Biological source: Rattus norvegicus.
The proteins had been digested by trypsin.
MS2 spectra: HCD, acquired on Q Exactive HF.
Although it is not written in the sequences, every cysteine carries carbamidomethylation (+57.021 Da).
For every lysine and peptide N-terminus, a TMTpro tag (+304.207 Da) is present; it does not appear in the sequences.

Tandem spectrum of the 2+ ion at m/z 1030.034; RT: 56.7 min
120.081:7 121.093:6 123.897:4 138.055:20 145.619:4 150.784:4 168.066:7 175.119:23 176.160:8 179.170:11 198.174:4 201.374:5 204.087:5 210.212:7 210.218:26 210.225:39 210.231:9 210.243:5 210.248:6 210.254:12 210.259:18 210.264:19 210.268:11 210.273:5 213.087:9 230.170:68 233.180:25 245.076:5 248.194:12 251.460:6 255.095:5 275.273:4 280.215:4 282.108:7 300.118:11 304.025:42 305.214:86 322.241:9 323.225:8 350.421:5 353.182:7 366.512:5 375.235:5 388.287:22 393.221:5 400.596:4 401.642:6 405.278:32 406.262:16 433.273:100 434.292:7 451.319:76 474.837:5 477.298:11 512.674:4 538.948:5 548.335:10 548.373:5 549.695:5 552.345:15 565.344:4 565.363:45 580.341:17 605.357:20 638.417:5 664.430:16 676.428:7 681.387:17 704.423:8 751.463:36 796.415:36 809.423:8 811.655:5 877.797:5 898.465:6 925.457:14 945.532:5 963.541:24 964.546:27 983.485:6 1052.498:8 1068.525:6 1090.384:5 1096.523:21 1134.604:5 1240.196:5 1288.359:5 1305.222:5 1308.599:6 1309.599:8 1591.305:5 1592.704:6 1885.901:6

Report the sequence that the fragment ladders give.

Converting the precursor at m/z 1030.034 (2+) to neutral mass gives 2058.053 Da.

y series, C-terminal residue first, counted from water plus a proton (19.018):
y1 451.319: +432.301 = K(+304.21)
y2 565.363: +114.044 = N
y3 664.430: +99.067 = V
y4 751.463: +87.033 = S
y6 963.541: +212.078 = tentatively D + P, order unknown
y8 1134.604: +171.063 = tentatively G + N, order unknown
How far from the last y ion to MH+? 924.46 = a stretch that the mass alone does not identify

With a proton (1.007) as the starting point, the b ladder from the N-terminus reads:
b1 433.273: +432.266 = Q with the terminal +304.21
b2 580.341: +147.068 = F
b3 681.387: +101.046 = T
b4 796.415: +115.028 = D
b5 925.457: +129.042 = E
b7 1096.523: +171.066 = tentatively G + N, order unknown
b9 1308.599: +212.076 = tentatively D + P, order unknown

Reading, N- to C-terminus: QFTDE[171.066][212.076]SVNK (unresolved stretches are given as masses).

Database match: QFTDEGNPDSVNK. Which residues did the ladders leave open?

Gap 171.066 -> GN (171.064)
Gap 212.076 -> PD (212.080)
Whole peptide: calculated 2058.051 Da, measured 2058.053.

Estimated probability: 99%
Peak assignments:
| m/z | ion |
|---|---|
| 120.08 | immonium F |
| 282.11 | internal-PDS-H2O |
| 300.12 | internal-PDS |
| 305.21 | intact tag |
| 405.28 | a1 |
| 433.27 | b1 |
| 434.29 | y1-NH3 |
| 451.32 | y1 |
| 548.34 | y2-NH3 |
| 552.35 | a2 |
| 565.36 | y2 |
| 580.34 | b2 |
| 664.43 | y3 |
| 681.39 | b3 |
| 751.46 | y4 |
| 796.42 | b4 |
| 925.46 | b5 |
| 945.53 | y6-H2O |
| 963.54 | y6 |
| 964.55 | y6 isotope |
| 1068.53 | a7 |
| 1096.52 | b7 |
| 1134.60 | y8 |
| 1308.60 | b9 |
| 1309.60 | b9 isotope |